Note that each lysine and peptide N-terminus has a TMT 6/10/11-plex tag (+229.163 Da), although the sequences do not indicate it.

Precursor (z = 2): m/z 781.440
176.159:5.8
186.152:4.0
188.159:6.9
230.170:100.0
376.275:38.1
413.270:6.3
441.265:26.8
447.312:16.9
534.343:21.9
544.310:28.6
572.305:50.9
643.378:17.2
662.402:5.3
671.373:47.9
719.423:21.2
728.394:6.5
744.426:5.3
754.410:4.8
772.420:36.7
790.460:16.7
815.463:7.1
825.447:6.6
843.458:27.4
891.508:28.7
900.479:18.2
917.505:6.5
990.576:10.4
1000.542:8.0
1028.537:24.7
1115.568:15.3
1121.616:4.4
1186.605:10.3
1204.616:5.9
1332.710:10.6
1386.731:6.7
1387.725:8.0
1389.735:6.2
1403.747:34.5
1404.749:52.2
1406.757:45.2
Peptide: PNMVTAGQSAK
Est. probability: 90%
PTMs: only the fixed ones | Calculated mass: 1560.8700 Da | Bond coverage: 9 of 10 | Measured neutral mass: 1560.865 Da | Order not shown by the fragments: P1-N2
Explained peaks:
376.275 y(1)
447.312 y(2)
534.343 y(3)
662.402 y(4)
719.423 y(5)
790.460 y(6)
891.508 y(7)
990.576 y(8)
1121.616 y(9)
441.265 b(2)
572.305 b(3)
671.373 b(4)
772.420 b(5)
843.458 b(6)
900.479 b(7)
1028.537 b(8)
1115.568 b(9)
1186.605 b(10)
754.410 b(5)-H2O
825.447 b(6)-H2O
413.270 a(2)
544.310 a(3)
643.378 a(4)
744.426 a(5)
815.463 a(6)
1000.542 a(8)
230.170 whole tag

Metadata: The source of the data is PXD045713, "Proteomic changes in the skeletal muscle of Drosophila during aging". Derived from Drosophila melanogaster. The sample: run type: fraction series; strain: w1118; material: thorax (skeletal muscle), male; mixed conditions: age 1 week and 8 weeks; fraction: 2. The protease here was trypsin. Fragment spectra were generated by HCD and measured on Orbitrap Fusion.